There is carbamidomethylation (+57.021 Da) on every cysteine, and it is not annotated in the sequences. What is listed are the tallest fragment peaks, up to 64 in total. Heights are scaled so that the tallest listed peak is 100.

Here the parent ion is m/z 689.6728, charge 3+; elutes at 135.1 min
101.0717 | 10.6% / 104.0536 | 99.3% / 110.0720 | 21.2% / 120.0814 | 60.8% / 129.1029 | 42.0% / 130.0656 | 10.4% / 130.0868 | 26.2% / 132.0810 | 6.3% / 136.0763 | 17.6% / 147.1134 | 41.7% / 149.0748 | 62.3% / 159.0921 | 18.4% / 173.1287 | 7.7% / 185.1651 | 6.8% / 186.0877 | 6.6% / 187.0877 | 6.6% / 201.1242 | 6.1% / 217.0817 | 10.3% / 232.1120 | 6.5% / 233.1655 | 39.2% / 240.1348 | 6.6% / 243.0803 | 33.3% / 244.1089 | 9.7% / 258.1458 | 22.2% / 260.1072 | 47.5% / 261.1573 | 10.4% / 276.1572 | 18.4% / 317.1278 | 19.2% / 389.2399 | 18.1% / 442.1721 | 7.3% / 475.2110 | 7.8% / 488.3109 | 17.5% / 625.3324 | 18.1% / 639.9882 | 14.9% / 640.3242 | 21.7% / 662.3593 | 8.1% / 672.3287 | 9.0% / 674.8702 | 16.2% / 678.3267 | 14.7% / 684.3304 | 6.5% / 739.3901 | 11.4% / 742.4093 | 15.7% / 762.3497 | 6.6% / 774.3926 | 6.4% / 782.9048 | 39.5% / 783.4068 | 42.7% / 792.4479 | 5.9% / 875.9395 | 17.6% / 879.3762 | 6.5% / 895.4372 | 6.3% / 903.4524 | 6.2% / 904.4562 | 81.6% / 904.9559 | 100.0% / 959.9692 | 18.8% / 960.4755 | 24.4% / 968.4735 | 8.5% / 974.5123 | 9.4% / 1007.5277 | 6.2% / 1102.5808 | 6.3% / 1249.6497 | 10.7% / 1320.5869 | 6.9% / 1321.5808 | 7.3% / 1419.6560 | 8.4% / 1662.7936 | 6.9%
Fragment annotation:
904.9559	y(15)++ isotope
104.0536	Imm-M
904.4562	y(15)++
120.0814	Imm-F
260.1072	b(2)+
783.4068	y(13)++ isotope
129.1029	y(1)-H2O+
147.1134	y(1)+
782.9048	y(13)++
243.0803	b(2)-NH3+
130.0868	y(1)-NH3+
960.4755	y(16)-NH3++ isotope
258.1458	y(2)-H2O+
317.1278	b(3)+
959.9692	y(16)-NH3++
159.0921	Imm-W
276.1572	y(2)+
625.3324	y(10)++
389.2399	y(3)+
875.9395	y(14)++
488.3109	y(4)+
674.8702	y(11)++
739.3901	y(12)++
1249.6497	y(10)+
101.0717	Imm-Q
130.0656	y(2)-NH3++
217.0817	internal SE
244.1089	internal GW
974.5123	y(8)+
968.4735	y(16)++
186.0877	internal QG
232.1120	a(2)+
774.3926	y(13)-NH3++
1102.5808	y(9)+
895.4372	y(15)-H2O++
Call: MQGWSEVFQSRQDVLEK
Chance of being right: 0.99
Bonds covered: 13 of 16
From protein: Cytochrome P450 7B1 (CYP7B1, O75881)
Location: 257-273
Measured neutral mass: 2065.997 Da

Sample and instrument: Organism of origin: Homo sapiens. Sample conditions: method: Q Exactive, LC-MS/MS. Proteolysis was carried out with trypsin. The method of fragmentation was HCD.